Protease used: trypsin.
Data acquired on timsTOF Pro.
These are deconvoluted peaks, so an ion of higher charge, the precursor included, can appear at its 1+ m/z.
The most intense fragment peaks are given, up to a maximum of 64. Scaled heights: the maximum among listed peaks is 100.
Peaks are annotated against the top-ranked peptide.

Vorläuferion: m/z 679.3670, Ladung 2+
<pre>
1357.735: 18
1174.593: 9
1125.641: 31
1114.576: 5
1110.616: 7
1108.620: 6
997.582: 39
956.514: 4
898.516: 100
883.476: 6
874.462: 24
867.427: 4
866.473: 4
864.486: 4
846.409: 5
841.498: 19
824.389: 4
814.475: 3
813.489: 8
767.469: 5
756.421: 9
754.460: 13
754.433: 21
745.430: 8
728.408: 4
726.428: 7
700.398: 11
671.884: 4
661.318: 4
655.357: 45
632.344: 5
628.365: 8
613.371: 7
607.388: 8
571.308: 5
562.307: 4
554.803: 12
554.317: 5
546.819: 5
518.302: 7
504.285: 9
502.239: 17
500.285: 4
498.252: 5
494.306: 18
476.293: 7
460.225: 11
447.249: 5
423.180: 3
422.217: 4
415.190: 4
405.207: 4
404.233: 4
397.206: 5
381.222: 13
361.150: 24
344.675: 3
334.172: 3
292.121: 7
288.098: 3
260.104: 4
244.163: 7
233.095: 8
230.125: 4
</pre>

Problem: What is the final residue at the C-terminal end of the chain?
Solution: K = lysine.

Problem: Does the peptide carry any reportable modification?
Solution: The answer is no.

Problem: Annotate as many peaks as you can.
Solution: [(244.163, "y2 +PK"), (381.222, "y3 +H"), (494.306, "y4 +L"), (607.388, "y5 +I"), (754.460, "y6 +F"), (841.498, "y7 +S"), (898.516, "y8 +G"), (997.582, "y9 +V"), (1125.641, "y10 +Q"), (233.095, "b2 +TM"), (361.150, "b3 +Q"), (460.225, "b4 +V"), (1114.576, "b10"), (1108.620, "y10-NH3"), (554.317, "y10-H2O++"), (554.803, "y10-NH3++"), (846.409, "b8-H2O"), (1357.735, "prec"), (260.104, "int. MQ")]

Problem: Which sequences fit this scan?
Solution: TMQVGSFILHPK [firm]

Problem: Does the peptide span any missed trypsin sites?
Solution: No missed cleavages.

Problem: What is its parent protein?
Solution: Integrin alpha-3 (ITGA3, P26006), residues 253 to 264.